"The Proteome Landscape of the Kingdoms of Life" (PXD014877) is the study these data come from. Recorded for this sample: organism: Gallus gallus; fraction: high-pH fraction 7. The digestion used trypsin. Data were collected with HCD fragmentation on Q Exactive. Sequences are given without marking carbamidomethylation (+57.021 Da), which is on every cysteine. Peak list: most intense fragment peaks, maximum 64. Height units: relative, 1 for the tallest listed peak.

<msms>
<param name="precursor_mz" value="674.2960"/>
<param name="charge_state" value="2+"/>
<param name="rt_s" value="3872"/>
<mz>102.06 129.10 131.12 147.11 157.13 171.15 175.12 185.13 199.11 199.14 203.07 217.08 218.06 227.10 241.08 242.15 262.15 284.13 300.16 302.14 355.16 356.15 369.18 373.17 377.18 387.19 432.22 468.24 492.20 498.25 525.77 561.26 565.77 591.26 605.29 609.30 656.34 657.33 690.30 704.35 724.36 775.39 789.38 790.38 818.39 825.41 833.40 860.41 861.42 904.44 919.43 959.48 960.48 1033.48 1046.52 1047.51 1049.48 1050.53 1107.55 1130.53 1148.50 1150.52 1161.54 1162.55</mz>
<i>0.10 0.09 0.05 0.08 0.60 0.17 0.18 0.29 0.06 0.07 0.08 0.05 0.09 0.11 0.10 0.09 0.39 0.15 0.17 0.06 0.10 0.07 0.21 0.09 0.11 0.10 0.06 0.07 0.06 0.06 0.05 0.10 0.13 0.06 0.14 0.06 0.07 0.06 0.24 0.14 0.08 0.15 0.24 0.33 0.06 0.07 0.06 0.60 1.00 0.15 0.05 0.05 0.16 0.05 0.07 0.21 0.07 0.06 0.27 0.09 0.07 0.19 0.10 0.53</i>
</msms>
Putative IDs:
1. CGPEEAVLDDSR	secure, 99%
Monoisotopic mass: 1346.5772 Da
Error: +0.2 ppm
Bonds covered: 10 of 11
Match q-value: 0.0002
Taxon: Gallus gallus
Neutral mass: 1346.577 Da
Order taken from the database: C1-G2
Fragment ions: {"y2+": 262.15, "y1+": 175.12, "y8+": 904.44, "y7+": 775.39, "y5+": 605.29, "y6+": 704.35, "y10++": 565.77, "y3+": 377.18, "imm. E": 102.06, "y10+": 1130.53, "b2+": 218.06, "y4+": 492.20, "y9+": 1033.48}
Further peaks fit a co-eluting peptide: AIDSVAVEEQER, 2+, precursor 673.33. Ions: b2+ 185.13, b3+ 300.16, b4+ 387.19, y3+ 432.22, y4+ 561.26, y5+ 690.30, y6+ 789.38, y7+ 860.41, y8+ 959.48, y10+ 1161.54